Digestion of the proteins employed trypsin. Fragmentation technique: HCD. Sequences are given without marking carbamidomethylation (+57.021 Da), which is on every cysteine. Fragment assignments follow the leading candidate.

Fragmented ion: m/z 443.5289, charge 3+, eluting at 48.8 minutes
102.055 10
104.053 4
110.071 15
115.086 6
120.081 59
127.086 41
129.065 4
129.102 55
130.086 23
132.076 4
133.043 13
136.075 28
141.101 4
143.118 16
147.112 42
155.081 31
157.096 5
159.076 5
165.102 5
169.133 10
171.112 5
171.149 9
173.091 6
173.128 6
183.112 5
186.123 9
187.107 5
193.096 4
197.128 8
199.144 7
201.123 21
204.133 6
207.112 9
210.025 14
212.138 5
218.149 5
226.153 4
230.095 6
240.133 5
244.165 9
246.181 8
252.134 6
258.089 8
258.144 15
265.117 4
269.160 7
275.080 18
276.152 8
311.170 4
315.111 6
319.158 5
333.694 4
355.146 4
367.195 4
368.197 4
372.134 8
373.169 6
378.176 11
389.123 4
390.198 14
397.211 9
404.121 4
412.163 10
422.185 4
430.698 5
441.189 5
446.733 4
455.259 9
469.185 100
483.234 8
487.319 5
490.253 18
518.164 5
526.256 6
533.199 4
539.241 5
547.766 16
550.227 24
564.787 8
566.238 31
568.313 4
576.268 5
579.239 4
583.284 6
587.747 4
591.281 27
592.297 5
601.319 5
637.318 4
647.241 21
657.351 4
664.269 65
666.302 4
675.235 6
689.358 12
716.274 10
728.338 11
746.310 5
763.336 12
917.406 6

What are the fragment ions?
[(147.112, "y1"), (276.152, "y2"), (390.198, "y3"), (550.227, "y4"), (664.269, "y5"), (763.336, "y6"), (430.698, "y7^2"), (917.406, "y8"), (587.747, "y10^2"), (155.081, "b2"), (252.134, "b3"), (412.163, "b4"), (469.185, "b5"), (566.238, "b6"), (129.102, "y1-H2O"), (130.086, "y1-NH3"), (258.144, "y2-H2O"), (373.169, "y3-NH3"), (533.199, "y4-NH3"), (647.241, "y5-NH3"), (746.310, "y6-NH3"), (422.185, "y7-NH3^2"), (579.239, "y10-NH3^2"), (127.086, "a2"), (441.189, "a5"), (169.133, "internal-PV-CO"), (197.128, "internal-PV"), (230.095, "internal-PC-CO"), (258.089, "internal-PC"), (275.080, "internal-NC"), (311.170, "internal-PVN"), (315.111, "internal-PCG"), (389.123, "internal-NCN"), (404.121, "internal-CNE"), (518.164, "internal-NCNE"), (102.055, "imm(E)"), (133.043, "imm(C(cam))")]

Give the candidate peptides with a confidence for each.
GPPCGPVNCNEK 99%

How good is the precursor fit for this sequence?
Calc. m/z 443.5289, error 0.0 ppm.

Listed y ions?
y1, y2, y3, y4, y5, y6, y7, y8 and y10.

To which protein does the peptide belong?
Proteasome activator complex subunit 1 (PSME1, Q06323), residues 98 to 109.

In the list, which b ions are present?
b2, b3, b4, b5 and b6.